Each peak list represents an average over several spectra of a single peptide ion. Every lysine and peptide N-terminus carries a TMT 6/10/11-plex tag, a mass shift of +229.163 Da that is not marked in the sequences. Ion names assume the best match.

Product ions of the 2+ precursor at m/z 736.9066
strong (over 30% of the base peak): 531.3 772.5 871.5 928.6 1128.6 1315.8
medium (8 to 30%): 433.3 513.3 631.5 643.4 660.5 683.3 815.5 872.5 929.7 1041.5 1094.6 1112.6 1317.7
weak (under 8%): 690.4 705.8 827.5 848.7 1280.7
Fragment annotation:
772.5 → y7
1041.5 → y10
1128.6 → y11
531.3 → b3
871.5 → b7
928.6 → b8
1112.6 → b10
513.3 → b3-H2O
683.3 → b5-H2O
1094.6 → b10-H2O
1280.7 → b11-H2O
872.5 → b7 isotope
929.7 → b8 isotope
Rank 1: DSVVALGGPSWR
Match probability: 0.99
Close rivals: n/a
Cleavages seen: 7 of 11
Protein: Peroxidase 70 (PER70, A5H452)
Position in protein: 132-143
Order not shown by the fragments: V4-A5, L6-G7, P9-S10, W11-R12

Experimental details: Sample organism: Zea mays. Spectra were acquired by CID fragmentation. MS2 resolution: low (0.5 m/z tolerance).